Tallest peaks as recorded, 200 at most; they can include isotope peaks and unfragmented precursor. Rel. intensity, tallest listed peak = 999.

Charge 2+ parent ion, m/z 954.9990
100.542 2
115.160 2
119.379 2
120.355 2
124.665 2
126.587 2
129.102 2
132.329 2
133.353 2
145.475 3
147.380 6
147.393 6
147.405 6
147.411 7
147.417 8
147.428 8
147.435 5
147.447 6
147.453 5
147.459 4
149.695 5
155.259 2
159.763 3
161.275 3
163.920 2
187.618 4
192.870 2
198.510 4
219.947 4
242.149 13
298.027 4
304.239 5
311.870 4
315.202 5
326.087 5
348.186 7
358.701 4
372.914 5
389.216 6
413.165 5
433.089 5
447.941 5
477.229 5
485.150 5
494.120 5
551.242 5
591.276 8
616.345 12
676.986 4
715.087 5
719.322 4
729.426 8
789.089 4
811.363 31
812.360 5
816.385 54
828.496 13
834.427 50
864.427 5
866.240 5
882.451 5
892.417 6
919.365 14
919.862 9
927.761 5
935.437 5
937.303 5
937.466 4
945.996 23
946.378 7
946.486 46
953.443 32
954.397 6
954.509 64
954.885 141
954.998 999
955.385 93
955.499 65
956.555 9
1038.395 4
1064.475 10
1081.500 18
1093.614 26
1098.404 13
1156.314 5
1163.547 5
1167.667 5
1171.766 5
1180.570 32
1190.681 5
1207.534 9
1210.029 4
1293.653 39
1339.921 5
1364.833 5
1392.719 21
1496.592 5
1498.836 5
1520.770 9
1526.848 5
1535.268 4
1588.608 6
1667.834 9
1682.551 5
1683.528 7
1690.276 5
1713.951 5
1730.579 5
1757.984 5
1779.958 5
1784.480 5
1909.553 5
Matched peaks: precursor^2 (954.998) | precursor^2+i (955.499) | y_7 (816.385) | y_14^2 (834.427) | precursor-17^2 (946.486) | y_11 (1293.653) | y_10 (1180.570) | b_9 (1093.614) | precursor-18^2 (945.996) | y_12 (1392.719) | y_9 (1081.500) | b_2 (242.149) | b_7 (828.496) | b_5 (616.345) | y_9-17 (1064.475) | y_14 (1667.834) | y_13 (1520.770) | y_5 (591.276) | b_6 (729.426) | y_3 (348.186) | b_3 (389.216) | y_8-18 (935.437) | y_4 (477.229) | y_10-17 (1163.547) | y_6 (719.322) | y_1-18 (129.102)
Shortlist: {"LQFQVLVQHPQNESNK": "very strong, 99%"}
Elemental formula: C84H133N25O26 | Bonds covered: 11 of 15

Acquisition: These are HCD spectra. Material: synthetic peptides.